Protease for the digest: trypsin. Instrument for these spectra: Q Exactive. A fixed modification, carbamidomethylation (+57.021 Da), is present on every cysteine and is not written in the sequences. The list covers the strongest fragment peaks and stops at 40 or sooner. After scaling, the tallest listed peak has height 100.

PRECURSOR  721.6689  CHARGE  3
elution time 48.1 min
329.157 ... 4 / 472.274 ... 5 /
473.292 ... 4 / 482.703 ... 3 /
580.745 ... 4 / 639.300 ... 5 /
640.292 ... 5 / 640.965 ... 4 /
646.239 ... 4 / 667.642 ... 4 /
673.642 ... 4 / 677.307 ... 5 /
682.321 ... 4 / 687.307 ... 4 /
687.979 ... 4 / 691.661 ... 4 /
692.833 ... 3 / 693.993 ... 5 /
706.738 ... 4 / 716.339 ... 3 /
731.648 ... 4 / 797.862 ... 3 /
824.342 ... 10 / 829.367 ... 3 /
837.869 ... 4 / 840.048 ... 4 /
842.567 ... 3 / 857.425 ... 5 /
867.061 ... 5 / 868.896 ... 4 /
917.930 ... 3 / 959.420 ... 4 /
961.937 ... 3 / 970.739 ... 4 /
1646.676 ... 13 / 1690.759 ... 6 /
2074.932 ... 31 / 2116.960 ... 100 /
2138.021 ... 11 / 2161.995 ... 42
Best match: TPEVTCVVVDVSHEDPEVK with an aluminium ion in place of three protons (+23.958 Da); the site is not settled (40%)
Precursor neutral mass: 2161.985 Da
Identified fragments: 472.274 [y4] | 716.339 [y6 +ED] | 868.896 [y15++] | 687.979 [y18+++ +PEV] | 959.420 [b17++] | 580.745 [y10-H2O++]